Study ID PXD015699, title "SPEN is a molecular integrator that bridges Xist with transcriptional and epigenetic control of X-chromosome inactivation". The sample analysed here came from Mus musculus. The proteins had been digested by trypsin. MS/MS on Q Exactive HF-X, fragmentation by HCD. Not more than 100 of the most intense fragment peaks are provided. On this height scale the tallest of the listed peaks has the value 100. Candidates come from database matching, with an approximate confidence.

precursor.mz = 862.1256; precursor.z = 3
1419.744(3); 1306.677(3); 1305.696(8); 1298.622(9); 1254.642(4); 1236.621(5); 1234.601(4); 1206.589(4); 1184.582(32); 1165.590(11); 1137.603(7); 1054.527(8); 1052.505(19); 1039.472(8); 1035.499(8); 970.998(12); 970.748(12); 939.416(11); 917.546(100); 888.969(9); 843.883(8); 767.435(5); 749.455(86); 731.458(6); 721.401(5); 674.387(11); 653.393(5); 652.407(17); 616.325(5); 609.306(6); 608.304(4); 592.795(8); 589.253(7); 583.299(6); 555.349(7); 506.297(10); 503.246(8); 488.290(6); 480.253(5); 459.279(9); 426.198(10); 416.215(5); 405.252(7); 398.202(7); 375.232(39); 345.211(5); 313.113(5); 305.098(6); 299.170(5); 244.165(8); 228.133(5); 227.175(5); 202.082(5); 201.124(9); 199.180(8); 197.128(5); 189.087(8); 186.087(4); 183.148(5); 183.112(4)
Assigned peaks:
| m/z | ion |
|---|---|
| 183.112 | int IS-H2O |
| 186.087 | int NA |
| 189.087 | int ST |
| 199.180 | int II-CO |
| 201.124 | int IS |
| 202.082 | int SN |
| 227.175 | int II |
| 228.133 | int NI |
| 244.165 | y2 |
| 299.170 | int NAI |
| 313.113 | b4-H2O |
| 345.211 | y3 |
| 375.232 | y7^2 |
| 405.252 | int PPPI |
| 416.215 | int TSNI |
| 426.198 | b5-H2O |
| 459.279 | y9^2 |
| 506.297 | int PPPIT |
| 555.349 | y5 |
| 652.407 | y6 |
| 749.455 | y7 |
| 917.546 | y9 |
| 939.416 | b9 |
| 1052.505 | b10 |
| 1165.590 | b11 |
| 1234.601 | b12-H2O |
Suggested sequence: EGSGLYFNAIISTSNIPAPPPITPK 90%
Modifications: none
Elemental formula: C119H186N28O36
Precursor error: -1.3 ppm
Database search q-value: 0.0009
From protein: Mitotic deacetylase associated SANT domain protein (Mideas, E9Q2I4)
Protein's organism: Mus musculus